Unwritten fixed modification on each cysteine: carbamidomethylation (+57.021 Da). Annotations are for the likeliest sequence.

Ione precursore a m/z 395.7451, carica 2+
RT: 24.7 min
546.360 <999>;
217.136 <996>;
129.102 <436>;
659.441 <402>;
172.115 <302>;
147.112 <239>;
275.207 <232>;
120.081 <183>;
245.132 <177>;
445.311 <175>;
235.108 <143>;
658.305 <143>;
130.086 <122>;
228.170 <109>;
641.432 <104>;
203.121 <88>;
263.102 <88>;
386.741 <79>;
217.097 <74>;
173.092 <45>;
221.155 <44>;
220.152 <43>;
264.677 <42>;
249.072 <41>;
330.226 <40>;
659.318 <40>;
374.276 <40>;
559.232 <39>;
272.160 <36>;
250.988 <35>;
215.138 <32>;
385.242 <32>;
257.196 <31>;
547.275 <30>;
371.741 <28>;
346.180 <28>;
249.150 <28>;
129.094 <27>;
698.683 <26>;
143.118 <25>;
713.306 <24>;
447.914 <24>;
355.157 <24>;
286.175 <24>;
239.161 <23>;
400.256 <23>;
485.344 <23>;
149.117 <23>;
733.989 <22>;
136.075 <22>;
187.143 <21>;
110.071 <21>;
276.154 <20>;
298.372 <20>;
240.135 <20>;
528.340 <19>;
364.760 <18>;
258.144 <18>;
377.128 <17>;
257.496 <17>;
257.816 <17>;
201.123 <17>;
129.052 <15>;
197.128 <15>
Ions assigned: 546.36 y5, 217.14 a2, 129.10 y1-H2O, 659.44 y6, 147.11 y1, 275.21 y2, 245.13 b2, 445.31 y4, 130.09 y1-NH3, 228.17 internal VK, 641.43 y6-H2O, 386.74 parent-H2O 2+, 173.09 internal TA, 264.68 y5-H2O 2+, 330.23 y6 2+, 374.28 y3, 272.16 internal TAV, 215.14 internal LT, 385.24 internal LTAV, 257.20 y2-H2O, 346.18 b3, 286.18 internal LTA, 400.26 internal TAVK, 187.14 internal LT-CO, 197.13 internal LT-H2O
Call: MLTAVKK
P(correct): 99%
Mods: none | Molecular formula: C35H67N9O9S | Calculated monoisotopic mass: 789.4782 Da | Precursor mass error: -3.3 ppm | Backbone bonds with an ion: 6 of 6 | Species: Homo sapiens | Precursor neutral mass: 789.476 Da

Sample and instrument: In terms of species, the sample is from Homo sapiens. The digest was prepared with trypsin. The method of fragmentation was HCD.